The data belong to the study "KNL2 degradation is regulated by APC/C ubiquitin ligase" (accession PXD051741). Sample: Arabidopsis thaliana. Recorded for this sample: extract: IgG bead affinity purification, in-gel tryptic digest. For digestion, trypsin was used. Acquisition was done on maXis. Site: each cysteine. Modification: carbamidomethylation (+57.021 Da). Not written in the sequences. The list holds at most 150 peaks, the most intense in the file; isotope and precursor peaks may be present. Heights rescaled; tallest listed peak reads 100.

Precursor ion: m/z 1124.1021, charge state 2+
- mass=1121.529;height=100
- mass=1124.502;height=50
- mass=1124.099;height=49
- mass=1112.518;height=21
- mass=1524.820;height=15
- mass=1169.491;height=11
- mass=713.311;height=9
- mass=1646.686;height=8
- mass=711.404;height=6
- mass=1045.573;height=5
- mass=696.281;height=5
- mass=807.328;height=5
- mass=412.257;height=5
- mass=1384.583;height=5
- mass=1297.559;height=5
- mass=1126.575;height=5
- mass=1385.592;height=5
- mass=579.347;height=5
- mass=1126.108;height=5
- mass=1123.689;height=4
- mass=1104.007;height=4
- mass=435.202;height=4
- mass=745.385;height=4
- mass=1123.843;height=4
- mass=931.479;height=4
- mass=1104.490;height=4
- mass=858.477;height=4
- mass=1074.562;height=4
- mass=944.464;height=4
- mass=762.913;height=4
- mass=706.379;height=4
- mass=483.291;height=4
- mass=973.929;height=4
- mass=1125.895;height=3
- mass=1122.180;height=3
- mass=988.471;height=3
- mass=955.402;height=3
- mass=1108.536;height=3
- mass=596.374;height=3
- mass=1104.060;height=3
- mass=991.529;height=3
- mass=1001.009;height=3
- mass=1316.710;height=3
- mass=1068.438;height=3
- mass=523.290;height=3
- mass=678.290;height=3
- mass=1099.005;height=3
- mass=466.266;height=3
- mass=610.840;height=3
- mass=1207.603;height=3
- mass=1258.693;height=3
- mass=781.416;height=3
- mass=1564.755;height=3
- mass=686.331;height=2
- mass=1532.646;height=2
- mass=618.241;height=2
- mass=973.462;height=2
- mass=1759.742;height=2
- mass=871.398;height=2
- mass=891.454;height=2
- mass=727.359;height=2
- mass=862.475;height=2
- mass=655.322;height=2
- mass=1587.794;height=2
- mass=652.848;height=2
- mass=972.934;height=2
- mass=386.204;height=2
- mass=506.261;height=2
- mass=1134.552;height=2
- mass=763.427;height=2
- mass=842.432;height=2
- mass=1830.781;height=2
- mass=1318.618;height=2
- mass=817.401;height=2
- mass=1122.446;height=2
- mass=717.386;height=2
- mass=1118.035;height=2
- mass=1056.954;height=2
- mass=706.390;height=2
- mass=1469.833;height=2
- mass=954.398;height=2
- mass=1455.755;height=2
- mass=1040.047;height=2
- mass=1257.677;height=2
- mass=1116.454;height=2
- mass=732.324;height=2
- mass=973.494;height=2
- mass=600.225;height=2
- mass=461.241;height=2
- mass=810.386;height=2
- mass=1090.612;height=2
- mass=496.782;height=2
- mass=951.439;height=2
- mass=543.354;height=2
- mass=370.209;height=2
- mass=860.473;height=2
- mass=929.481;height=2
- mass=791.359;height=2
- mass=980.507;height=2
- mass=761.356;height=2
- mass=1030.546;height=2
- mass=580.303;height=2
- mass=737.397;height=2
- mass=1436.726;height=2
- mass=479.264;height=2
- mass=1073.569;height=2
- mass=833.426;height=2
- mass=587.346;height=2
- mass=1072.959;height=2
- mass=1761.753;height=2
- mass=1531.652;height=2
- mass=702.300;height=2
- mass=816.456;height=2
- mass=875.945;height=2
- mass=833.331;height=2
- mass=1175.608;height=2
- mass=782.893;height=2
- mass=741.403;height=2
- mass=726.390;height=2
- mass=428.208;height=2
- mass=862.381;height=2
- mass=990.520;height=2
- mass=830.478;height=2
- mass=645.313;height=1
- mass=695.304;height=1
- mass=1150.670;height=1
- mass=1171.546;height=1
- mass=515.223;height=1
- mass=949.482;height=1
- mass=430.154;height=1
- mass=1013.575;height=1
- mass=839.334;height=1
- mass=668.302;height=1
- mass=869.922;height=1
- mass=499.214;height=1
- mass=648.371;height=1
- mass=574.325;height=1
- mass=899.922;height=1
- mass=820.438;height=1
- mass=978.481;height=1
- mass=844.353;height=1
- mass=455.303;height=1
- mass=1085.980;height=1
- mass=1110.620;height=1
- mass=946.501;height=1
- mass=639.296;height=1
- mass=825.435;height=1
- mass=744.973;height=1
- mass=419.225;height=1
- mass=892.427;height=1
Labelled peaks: 419.225 b_4; 506.261 b_5; 717.386 y_6; 761.356 b_8-17; 816.456 y_7; 862.475 y_16-18^2+; 891.454 b_9; 931.479 y_8; 973.494 b_10-17; 990.520 b_10; 1124.099 precursor^2+; 1257.677 y_11; 1316.710 b_13; 1469.833 y_13
Sequence: YLAASSANLVNVLDVETQAIR
Match probability: 90%
Elemental formula: C98H163N27O33
Theoretical neutral mass: 2246.1907 Da
Precursor mass error: -0.5 ppm
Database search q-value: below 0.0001
Observed mass: 2246.190 Da
Order not shown by the fragments: Y1-A4, S6-N8, N11-L13, E16-R21